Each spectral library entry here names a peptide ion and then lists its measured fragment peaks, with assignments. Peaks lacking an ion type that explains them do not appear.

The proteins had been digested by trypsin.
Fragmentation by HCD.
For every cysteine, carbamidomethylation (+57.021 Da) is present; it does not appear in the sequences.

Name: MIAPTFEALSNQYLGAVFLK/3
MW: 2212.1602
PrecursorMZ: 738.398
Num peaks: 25
173.13 23 int LS-CO
199.11 13 int PT
201.12 52 int LS
217.14 100 a2
228.14 23 int GAV
243.11 18 int NQ
245.13 40 b2
249.16 21 int YL-CO
260.20 26 y2
277.16 17 int YL
316.17 13 b3
341.22 15 int LGAV
348.16 15 int FEA
375.21 14 int GAVF
407.27 46 y3
475.22 25 int PTFE
506.33 17 y4
546.26 32 int PTFEA
634.39 72 y6
659.34 18 int PTFEAL
747.48 61 y7
790.38 22 b7
861.41 27 b8
910.55 45 y8
1239.66 14 y11
Probability: 99%

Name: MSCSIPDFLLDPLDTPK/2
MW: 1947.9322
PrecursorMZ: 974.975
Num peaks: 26
201.12 9 int SI
213.09 10 int PD
219.08 18 b2
230.06 7 int SC-H2O
244.17 10 y2
248.07 9 int SC
326.17 11 int IPD
345.21 7 y3
360.16 10 int PDF
361.10 17 b3-H2O
379.11 11 b3
427.22 9 int PLDT
448.13 38 b4-H2O
448.19 7 int SCSI
466.14 11 b4
473.24 9 int IPDF
561.22 10 b5-H2O
652.37 9 y6-H2O
670.38 100 y6
701.35 26 int PDFLLD
785.41 19 y7
898.49 10 y8
1011.58 7 y9
1158.65 12 y10
1352.72 7 y12-H2O
1370.72 91 y12
Probability: 99%

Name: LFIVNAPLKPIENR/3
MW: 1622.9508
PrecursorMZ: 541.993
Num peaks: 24
120.08 100 Imm-F
158.09 11 y1-NH3
175.12 28 y1
183.15 14 int PL-CO
185.17 42 int IV-CO
186.09 11 int NA
211.14 10 int PL
213.16 26 int IV
214.12 13 int VN
233.16 79 a2
261.16 42 b2
289.16 14 y2
327.20 19 int IVN
339.24 10 int PLK
435.27 9 y7^2
483.79 25 y8^2
519.31 14 y9^2
576.33 19 y10^2
625.87 18 y11^2
628.34 57 y5
682.41 23 y12^2
756.44 19 y6
966.58 48 y8
1151.66 12 y10
Probability: 99%

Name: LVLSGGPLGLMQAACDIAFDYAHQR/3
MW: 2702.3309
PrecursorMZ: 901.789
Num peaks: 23
213.16 100 b2
260.11 16 int MQ
303.18 21 y2
440.24 26 y3
511.27 16 y4
674.34 70 y5
789.36 33 y6
898.89 21 y15^2
936.44 42 y7
983.95 33 y17^2
1007.46 63 y8
1089.02 21 y19^2
1120.55 31 y9
1189.56 18 y22^2
1235.58 33 y10
1246.10 21 y23^2
1395.61 36 y11
1466.64 43 y12
1537.69 37 y13
1538.69 42 y13+i
1665.74 21 y14
1666.76 23 y14+i
1796.79 25 y15
Probability: 99%